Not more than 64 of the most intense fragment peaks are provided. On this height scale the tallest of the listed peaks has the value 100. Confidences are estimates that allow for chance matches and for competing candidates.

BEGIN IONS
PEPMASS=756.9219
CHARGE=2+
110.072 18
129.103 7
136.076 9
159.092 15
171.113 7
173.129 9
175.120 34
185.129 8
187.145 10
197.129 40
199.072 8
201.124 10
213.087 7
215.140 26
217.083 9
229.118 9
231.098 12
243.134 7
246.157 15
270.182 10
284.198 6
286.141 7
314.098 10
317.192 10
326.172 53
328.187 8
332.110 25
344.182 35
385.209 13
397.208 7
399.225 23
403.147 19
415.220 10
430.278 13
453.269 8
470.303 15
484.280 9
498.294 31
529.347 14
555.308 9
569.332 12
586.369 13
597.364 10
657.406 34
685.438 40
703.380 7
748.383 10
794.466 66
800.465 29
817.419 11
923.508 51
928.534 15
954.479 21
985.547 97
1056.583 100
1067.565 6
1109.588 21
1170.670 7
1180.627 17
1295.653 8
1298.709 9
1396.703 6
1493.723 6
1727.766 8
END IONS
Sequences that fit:
* LTEIAGQDGVVLAAR | 99%
Calculated monoisotopic mass: 1511.8308 Da | Mass error: -1.0 ppm | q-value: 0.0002 | Observed mass: 1511.829 Da | Stretches of unproven order: L1-T2, G6-Q7, G9-V10
Fragment assignments:
| m/z | ion |
|---|---|
| 175.120 | y1 |
| 185.129 | int. IA |
| 187.145 | a2 |
| 197.129 | b2-H2O |
| 213.087 | int. TE-H2O |
| 215.140 | b2 |
| 231.098 | int. TE |
| 243.134 | int. EI |
| 246.157 | y2 |
| 284.198 | int. VLA |
| 317.192 | y3 |
| 326.172 | b3-H2O |
| 344.182 | b3 |
| 415.220 | int. TEIA |
| 430.278 | y4 |
| 529.347 | y5 |
| 685.438 | y7 |
| 800.465 | y8 |
| 985.547 | y10 |
| 1056.583 | y11 |
| 1298.709 | y13 |

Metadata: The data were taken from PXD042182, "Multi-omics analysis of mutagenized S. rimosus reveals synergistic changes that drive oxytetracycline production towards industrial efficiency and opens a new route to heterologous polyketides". Origin (species): Streptomyces rimosus subsp. rimosus. The sample: material: cells. Protease used: trypsin. Data were collected on Q Exactive HF. Note that fragments of known charge are reported as if singly charged.